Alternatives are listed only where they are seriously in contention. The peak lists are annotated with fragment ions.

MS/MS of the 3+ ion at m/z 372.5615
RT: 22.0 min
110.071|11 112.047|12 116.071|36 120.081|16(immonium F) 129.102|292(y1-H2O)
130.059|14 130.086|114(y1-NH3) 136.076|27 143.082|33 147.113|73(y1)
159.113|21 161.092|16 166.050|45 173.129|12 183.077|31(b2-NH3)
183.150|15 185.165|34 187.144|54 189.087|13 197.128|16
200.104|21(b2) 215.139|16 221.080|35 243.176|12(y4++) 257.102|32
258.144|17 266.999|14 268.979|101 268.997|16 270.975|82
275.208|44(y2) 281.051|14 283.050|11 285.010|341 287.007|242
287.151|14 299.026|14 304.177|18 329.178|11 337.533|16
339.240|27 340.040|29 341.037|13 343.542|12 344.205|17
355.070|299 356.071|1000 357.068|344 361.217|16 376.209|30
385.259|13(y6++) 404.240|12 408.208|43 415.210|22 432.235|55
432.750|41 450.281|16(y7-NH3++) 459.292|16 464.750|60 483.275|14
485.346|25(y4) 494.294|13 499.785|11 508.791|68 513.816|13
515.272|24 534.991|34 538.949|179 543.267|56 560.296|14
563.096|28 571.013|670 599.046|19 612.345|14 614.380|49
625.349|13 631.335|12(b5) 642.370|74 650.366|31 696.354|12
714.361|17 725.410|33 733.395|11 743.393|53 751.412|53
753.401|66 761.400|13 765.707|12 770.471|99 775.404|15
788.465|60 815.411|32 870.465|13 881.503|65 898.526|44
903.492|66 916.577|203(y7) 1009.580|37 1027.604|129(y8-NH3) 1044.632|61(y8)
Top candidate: AQFRQPLKK (90%)
Mods: none
Calculated monoisotopic mass: 1114.6611 Da
Precursor mass error: +1.4 ppm
Cleavages seen: 6 of 8
Taxon: Homo sapiens
Observed mass: 1114.663 Da
Stretches of unproven order: R4-Q5, P6-L7

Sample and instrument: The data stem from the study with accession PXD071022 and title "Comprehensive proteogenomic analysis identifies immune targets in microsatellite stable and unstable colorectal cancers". The specimen is from Homo sapiens. Conditions of this sample: material: primary tumor tissue (colon); clinical group: colorectal adenocarcinoma; extract: HLA class I peptides (W6/32 immunoprecipitation). The workflow contained no protease digestion step. Tandem mass spectra were obtained on Orbitrap Ascend.